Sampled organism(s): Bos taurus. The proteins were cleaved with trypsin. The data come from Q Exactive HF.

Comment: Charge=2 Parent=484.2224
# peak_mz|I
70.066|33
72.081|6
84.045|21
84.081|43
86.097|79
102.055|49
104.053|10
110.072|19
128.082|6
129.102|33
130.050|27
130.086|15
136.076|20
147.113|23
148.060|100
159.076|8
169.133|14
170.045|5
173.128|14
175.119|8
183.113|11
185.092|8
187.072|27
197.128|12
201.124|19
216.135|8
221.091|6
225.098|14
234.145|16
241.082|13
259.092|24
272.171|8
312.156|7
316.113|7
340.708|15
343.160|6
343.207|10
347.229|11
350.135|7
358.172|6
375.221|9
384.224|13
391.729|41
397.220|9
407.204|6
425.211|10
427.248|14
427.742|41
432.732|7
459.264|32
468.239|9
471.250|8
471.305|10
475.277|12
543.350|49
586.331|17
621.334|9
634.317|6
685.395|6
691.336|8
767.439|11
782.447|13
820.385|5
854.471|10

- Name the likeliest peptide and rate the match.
  KNDIYGEE (99%)

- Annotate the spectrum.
  m/z 84.045: imm. E-H2O
m/z 84.081: imm. K-NH3
m/z 86.097: imm. L/I
m/z 102.055: imm. E
m/z 130.050: y(1)-H2O
m/z 136.076: imm. Y
m/z 148.060: y(1)
m/z 259.092: y(2)-H2O
m/z 316.113: y(3)-H2O
m/z 343.160: int NDI
m/z 350.135: int YGE
m/z 358.172: b(3)
m/z 471.250: b(4)
m/z 634.317: b(5)
m/z 691.336: b(6)
m/z 820.385: b(7)
Probably co-isolated: LSSHPVLSK (2+, m/z 484.28): y(1) 147.113, b(2) 201.124, y(2) 234.145, y(3) 347.229, b(4) 425.211, y(5) 543.350, b(6) 621.334, y(7) 767.439, y(8) 854.471